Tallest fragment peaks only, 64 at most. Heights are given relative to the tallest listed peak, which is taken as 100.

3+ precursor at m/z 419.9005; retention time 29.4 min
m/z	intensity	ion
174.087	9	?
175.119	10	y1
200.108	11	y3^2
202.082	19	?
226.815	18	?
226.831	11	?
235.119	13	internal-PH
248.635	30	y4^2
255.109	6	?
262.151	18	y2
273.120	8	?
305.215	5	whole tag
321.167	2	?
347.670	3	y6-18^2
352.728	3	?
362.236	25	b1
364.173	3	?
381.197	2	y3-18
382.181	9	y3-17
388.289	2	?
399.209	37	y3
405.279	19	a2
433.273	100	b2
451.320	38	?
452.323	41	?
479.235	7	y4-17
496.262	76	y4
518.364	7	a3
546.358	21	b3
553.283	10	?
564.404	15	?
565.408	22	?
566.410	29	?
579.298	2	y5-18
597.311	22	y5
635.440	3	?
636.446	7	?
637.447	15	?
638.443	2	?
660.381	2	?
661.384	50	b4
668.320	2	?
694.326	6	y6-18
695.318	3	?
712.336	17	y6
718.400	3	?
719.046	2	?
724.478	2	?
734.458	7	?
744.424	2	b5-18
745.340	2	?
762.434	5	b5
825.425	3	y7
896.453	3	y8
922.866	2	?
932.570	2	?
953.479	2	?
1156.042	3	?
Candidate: (+304.21)-GAIN(+0.98)TPHSR
ID confidence: very strong
Mods: a TMTpro tag on the N-terminus and deamidation on N4; Mass error: -0.1 ppm; Intensity explained: 63%; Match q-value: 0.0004; Protein: ATP synthase subunit alpha (atpA, Q6MGM5); Position in protein: 121-129; Observed mass: 1256.680 Da

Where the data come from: The protein sample was treated with trypsin for digestion. Acquisition was done on Orbitrap Fusion Lumos.